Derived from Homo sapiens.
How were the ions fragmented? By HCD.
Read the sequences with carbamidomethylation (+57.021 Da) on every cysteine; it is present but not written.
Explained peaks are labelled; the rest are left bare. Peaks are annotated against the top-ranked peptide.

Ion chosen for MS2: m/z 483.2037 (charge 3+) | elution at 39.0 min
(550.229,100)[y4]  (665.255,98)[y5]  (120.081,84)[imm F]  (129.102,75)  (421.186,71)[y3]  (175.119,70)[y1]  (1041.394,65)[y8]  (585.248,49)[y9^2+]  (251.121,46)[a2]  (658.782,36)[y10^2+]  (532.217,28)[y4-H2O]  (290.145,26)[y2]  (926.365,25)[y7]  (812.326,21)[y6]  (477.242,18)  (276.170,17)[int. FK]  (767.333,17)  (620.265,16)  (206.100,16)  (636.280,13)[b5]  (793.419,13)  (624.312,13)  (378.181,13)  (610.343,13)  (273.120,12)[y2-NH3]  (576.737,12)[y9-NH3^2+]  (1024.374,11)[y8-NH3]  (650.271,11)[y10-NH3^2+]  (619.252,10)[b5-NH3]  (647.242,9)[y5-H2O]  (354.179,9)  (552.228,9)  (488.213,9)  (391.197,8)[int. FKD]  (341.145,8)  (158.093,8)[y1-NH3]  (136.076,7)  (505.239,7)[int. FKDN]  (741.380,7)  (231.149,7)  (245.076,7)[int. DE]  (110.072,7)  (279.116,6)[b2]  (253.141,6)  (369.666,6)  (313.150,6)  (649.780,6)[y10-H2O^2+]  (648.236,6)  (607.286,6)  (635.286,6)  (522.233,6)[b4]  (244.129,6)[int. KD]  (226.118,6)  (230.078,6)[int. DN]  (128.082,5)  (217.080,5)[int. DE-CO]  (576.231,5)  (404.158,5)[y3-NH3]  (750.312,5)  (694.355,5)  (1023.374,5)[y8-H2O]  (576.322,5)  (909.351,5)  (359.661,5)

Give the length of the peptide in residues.
The peptide is 11 residues long.

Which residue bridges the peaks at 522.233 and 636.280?
The spacing comes out at 114.047. That corresponds to asparagine (N), residue mass 114.043.

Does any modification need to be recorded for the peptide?
No reportable modification.

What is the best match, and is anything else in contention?
MFKDNFDEMDR
Confidence: very high

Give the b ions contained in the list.
b2, b4 and b5.